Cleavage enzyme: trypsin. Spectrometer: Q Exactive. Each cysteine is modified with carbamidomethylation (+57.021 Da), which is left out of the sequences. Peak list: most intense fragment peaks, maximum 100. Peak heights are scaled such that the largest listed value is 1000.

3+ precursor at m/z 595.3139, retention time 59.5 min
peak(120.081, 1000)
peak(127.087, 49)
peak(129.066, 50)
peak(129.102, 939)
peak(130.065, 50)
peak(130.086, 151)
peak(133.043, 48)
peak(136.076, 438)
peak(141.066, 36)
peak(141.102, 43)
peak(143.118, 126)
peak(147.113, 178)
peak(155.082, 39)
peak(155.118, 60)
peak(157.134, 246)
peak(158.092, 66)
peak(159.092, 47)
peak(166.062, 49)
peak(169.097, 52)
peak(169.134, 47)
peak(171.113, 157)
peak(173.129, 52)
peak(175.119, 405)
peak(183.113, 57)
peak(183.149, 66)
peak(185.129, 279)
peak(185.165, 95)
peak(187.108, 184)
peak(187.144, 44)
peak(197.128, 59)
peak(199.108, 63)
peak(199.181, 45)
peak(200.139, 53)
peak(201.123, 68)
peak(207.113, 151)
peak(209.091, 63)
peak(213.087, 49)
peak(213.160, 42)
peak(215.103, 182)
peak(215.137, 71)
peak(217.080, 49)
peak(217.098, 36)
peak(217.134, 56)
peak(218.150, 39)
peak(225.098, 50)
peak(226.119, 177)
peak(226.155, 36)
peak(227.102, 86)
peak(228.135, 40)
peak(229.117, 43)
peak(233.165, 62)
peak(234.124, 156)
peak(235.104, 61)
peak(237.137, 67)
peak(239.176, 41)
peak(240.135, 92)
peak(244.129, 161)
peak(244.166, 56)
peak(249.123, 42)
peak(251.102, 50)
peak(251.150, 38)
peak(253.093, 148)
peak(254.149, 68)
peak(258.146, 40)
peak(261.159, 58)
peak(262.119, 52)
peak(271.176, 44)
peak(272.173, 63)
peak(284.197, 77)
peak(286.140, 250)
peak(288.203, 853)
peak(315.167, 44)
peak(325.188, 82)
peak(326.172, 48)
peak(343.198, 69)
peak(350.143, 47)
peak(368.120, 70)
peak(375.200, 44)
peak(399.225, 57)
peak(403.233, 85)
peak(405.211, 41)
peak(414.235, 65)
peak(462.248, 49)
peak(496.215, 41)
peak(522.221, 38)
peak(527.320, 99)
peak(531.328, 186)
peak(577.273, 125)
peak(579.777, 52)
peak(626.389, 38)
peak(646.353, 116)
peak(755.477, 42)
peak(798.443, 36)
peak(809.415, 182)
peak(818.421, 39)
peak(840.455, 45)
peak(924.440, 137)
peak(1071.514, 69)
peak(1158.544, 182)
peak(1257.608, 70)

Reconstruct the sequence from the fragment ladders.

At charge 3+, a precursor m/z of 595.3139 gives a neutral mass of 1782.920 Da.

y series (read from the C-terminus; start 19.018, water plus a proton):
y1 175.119: +156.101 = R
y2 288.203: +113.084 = L/I
y3 403.233: +115.030 = D
y4 531.328: +128.095 = K
y5 646.353: +115.025 = D
y6 809.415: +163.062 = Y
y7 924.440: +115.025 = D
y8 1071.514: +147.074 = F
y9 1158.544: +87.030 = S
y10 1257.608: +99.064 = V
Delta (MH+ - last y): 526.32 = an unread stretch

b series (read from the N-terminus; start 1.007, a proton):
b2 244.129: +243.122 = possibly D + K, or R + S (order not shown)
b3 343.198: +99.069 = V
b4 414.235: +71.037 = A
b5 527.320: +113.085 = L/I
b6 626.389: +99.069 = V

Combined: <gap 243.122>VALVSFDYDKDLR. These steps give only the mass of each gap. I and L are not distinguished.

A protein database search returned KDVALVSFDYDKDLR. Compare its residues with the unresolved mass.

243.122 = KD (calculated 243.122)
Its calculated mass is 1782.915 Da, and the precursor gives 1782.920.

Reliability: confident, 99%
Identified fragments: 175.12 y(1) +R; 288.20 y(2) +L; 403.23 y(3) +D; 531.33 y(4) +K; 646.35 y(5) +D; 809.42 y(6) +Y; 405.21 y(6)^2; 924.44 y(7) +D; 1071.51 y(8) +F; 1158.54 y(9) +S; 579.78 y(9)^2; 1257.61 y(10) +V; 244.13 b(2) +KD; 343.20 b(3) +V; 414.24 b(4) +A; 527.32 b(5) +L; 626.39 b(6) +V; 158.09 y(1)-NH3; 271.18 y(2)-NH3; 315.17 y(5)-NH3^2; 226.12 b(2)-H2O; 227.10 b(2)-NH3; 325.19 b(3)-H2O; 326.17 b(3)-NH3; 199.11 b(4)-NH3^2; 143.12 internal VA-CO; 157.13 internal AL-CO; 169.10 internal VS-H2O; 171.11 internal VA; 185.13 internal AL; 185.17 internal LV-CO; 187.11 internal VS; 201.12 internal DL-CO; 213.16 internal LV; 215.10 internal DV; 229.12 internal DL; 284.20 internal VAL; 286.14 internal DVA; 399.23 internal DVAL; 522.22 internal DYDK; 120.08 imm. F; 136.08 imm. Y